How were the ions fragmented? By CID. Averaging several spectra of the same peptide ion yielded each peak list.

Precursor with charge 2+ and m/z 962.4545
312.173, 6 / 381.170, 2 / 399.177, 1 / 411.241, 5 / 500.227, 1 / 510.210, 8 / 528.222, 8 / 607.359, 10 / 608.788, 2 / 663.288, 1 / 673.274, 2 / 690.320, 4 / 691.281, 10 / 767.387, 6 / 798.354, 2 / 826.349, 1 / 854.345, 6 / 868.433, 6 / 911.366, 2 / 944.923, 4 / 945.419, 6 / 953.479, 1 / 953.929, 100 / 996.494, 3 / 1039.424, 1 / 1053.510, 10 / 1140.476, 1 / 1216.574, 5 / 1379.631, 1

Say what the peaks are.
953.929 precursor-NH3²⁺, 691.281 b6-NH3, 1053.510 y9, 607.359 y5, 528.222 b5-NH3, 868.433 y7, 767.387 y6, 854.345 b7-NH3, 312.173 y2, 411.241 y3, 1216.574 y10, 690.320 y11²⁺, 996.494 y8, 608.788 y10²⁺, 911.366 b8-NH3, 798.354 y13²⁺, 1140.476 b10-NH3, 1039.424 b9-NH3, 1379.631 y11

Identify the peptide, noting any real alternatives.
QLSSEYYGQTC[Carbamidomethyl]PVVHR - 0.99